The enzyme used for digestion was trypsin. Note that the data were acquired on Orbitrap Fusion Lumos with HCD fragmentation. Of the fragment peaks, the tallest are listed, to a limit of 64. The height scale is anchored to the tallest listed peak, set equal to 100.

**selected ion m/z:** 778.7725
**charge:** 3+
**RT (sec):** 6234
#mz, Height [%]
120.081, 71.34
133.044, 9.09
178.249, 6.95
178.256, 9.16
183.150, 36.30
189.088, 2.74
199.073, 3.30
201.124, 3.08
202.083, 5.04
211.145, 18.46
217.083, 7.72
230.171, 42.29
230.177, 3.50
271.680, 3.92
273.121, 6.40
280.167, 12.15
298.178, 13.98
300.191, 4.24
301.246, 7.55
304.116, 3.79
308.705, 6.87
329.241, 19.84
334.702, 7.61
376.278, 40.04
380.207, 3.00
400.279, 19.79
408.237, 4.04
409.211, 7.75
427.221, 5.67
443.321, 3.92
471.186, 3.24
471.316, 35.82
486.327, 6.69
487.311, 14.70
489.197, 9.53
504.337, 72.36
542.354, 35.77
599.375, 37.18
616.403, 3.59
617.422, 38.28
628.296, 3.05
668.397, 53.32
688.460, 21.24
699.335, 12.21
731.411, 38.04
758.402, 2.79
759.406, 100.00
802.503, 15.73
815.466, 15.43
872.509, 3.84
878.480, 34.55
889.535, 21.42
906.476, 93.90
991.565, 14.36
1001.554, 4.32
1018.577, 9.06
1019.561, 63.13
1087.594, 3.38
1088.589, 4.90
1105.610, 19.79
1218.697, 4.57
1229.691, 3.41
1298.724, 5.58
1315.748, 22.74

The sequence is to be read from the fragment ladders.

With m/z 778.7725 and charge 3+, the precursor has a neutral mass of 2333.296 Da.

y ions read from the C-terminal end; the starting point is water plus a proton (19.018):
y1 376.278: +357.260 = K(+229.16)
y2 504.337: +128.059 = Q
y3 617.422: +113.085 = L/I
y4 688.460: +71.038 = A
y5 802.503: +114.043 = N
y6 889.535: +87.032 = S
y7 1018.577: +129.042 = E
y8 1105.610: +87.033 = S
y9 1218.697: +113.087 = L/I
y10 1315.748: +97.051 = P
The last y ion falls 1018.55 short of MH+, which corresponds to residues not identified by this step

b ladder, starting at 1.007 for a proton, read from the N-terminus:
b1 329.241: +328.234 = V with the terminal +229.16
b2 400.279: +71.038 = A
b3 471.316: +71.037 = A
b4 542.354: +71.038 = A
b5 599.375: +57.021 = G
b6 759.406: +160.031 = C(+57.02)
b7 906.476: +147.070 = F
b8 1019.561: +113.085 = L/I
b10 1229.691: +210.130 = a gap (could be L/I + P, in either order)

The peptide (tmt)-VAAAGC(cam)FLPLSESNAIQK(tmt) is the match, with a theoretical mass of 2333.282 Da. The ladders do not distinguish L from I.

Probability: 0.99
Peak identities: 376.278: y(1), 504.337: y(2), 617.422: y(3), 688.460: y(4), 802.503: y(5), 889.535: y(6), 1018.577: y(7), 1105.610: y(8), 1218.697: y(9), 1315.748: y(10), 329.241: b(1), 400.279: b(2), 471.316: b(3), 542.354: b(4), 599.375: b(5), 759.406: b(6), 906.476: b(7), 1019.561: b(8), 1229.691: b(10), 486.327: y(2)-18, 487.311: y(2)-17, 872.509: y(6)-17, 1087.594: y(8)-18, 1088.589: y(8)-17, 1001.554: b(8)-18, 1298.724: b(11)-18, 301.246: a(1), 443.321: a(3), 731.411: a(6), 878.480: a(7), 991.565: a(8), 183.150: int LP-28, 189.088: int SE-28, 199.073: int SE-18, 201.124: int LS, 202.083: int SN, 211.145: int LP, 217.083: int SE, 273.121: int SNA, 280.167: int PLS-18, 298.178: int PLS, 304.116: int SES, 427.221: int PLSE, 628.296: int PLSESN, 120.081: imm F, 133.044: imm C(cam), 230.171: tag ion